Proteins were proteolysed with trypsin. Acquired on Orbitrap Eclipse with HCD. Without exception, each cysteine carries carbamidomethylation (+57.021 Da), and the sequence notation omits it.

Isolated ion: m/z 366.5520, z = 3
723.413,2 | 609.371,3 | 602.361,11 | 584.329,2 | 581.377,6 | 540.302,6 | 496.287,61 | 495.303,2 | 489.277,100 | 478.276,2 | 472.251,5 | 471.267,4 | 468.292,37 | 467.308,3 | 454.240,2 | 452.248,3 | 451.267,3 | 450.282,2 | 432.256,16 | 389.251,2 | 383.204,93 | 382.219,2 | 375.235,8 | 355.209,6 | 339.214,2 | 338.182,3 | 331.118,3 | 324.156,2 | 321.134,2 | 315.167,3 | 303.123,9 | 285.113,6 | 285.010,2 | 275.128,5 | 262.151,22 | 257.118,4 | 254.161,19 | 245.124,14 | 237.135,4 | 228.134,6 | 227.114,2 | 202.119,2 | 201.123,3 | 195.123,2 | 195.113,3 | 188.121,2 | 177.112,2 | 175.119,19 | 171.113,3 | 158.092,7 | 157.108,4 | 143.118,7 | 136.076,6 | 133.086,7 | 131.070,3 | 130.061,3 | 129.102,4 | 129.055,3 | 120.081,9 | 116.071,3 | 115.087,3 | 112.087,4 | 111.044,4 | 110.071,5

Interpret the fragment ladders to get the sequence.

Precursor: m/z 366.5520; charge: 3+; neutral mass: 1096.634 Da.

y ladder (C-terminus first), start = water + proton (19.018):
y1 175.119: +156.101 = R
y2 262.151: +87.032 = S
y3 375.235: +113.084 = L/I
y4 432.256: +57.021 = G
y5 489.277: +57.021 = G
y6 602.361: +113.084 = L/I
Gap from the last y ion to MH+: 495.28 = a gap, left open

From a start of one proton (1.007), the b ions read from the N-terminal end:
b2 254.161: +253.154 = a gap (could be P + R, in either order)
b3 383.204: +129.043 = tentatively E
b4 496.287: +113.083 = L/I
b5 609.371: +113.084 = L/I
b? 723.413: +114.042 = tentatively N, or G + G
Step from the final b ion to the whole peptide (MH+ - H2O): 356.22 = a gap, left open

These steps get as far as [253.154 Da][129.043 Da]LLGGLSR, leaving the gaps open. I and L are not distinguished.

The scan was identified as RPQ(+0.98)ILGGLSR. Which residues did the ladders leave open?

- RP: calculated 253.154, observed 253.154
- Q(+0.98): calculated 129.043, observed 129.043
Its calculated mass is 1096.635 Da, and the precursor gives 1096.634.

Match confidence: 0.99
Peak annotations:
112.087,imm. R-NH3
143.118,LG-CO internal
157.108,y1-H2O
158.092,y1-NH3
171.113,LG internal
175.119,y1
188.121,y3++
201.123,LS internal
228.134,LGG internal
237.135,b2-NH3
245.124,y2-NH3
254.161,b2
262.151,y2
315.167,GGLS internal
355.209,a3
375.235,y3
383.204,b3
432.256,y4
468.292,a4
472.251,y5-NH3
478.276,b4-H2O
489.277,y5
496.287,b4
581.377,a5
602.361,y6
609.371,b5
723.413,b7